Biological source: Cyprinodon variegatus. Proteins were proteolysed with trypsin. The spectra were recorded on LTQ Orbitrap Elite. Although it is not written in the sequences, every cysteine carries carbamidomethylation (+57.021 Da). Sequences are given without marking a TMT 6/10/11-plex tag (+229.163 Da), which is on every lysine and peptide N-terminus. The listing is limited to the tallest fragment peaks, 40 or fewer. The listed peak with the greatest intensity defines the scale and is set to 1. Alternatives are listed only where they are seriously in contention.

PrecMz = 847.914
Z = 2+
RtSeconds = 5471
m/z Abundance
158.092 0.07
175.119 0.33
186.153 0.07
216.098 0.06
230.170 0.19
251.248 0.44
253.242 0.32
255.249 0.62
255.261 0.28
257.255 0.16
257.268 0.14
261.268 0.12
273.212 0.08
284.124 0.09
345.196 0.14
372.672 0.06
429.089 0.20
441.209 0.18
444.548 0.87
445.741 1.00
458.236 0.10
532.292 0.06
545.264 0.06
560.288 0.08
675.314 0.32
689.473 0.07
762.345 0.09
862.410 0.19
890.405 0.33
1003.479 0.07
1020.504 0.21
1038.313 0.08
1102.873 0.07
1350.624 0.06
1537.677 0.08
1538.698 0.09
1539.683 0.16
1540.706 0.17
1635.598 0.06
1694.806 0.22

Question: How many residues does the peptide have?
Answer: A total of 13 residues.

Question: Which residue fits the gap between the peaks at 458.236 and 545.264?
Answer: gap=87.028; residue=serine (S); residue mass=87.032

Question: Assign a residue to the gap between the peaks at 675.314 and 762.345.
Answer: Here the gap is 87.031, a match for serine (S) with its residue mass of 87.032.

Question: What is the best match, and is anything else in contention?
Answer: DSQDSQLFSPADR (0.99)

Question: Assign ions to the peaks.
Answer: 890.405 is b6+, 175.119 is y1+, 675.314 is b4+, 1694.806 is precursor+, 1020.504 is y9+, 230.170 is cleaved tag, 862.410 is a6+, 441.209 is y4-NH3+, 345.196 is b1+, 458.236 is y4+, 762.345 is b5+, 284.124 is internal-PAD, 560.288 is b3+, 1003.479 is b7+, 158.092 is y1-NH3+, 1350.624 is y12+, 532.292 is a3+, 545.264 is y5+

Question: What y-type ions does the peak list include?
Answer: y1, y4, y5, y9 and y12.

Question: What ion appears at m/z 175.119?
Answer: At m/z 175.119: y1+, corresponding to the last residue (R), charge 1+.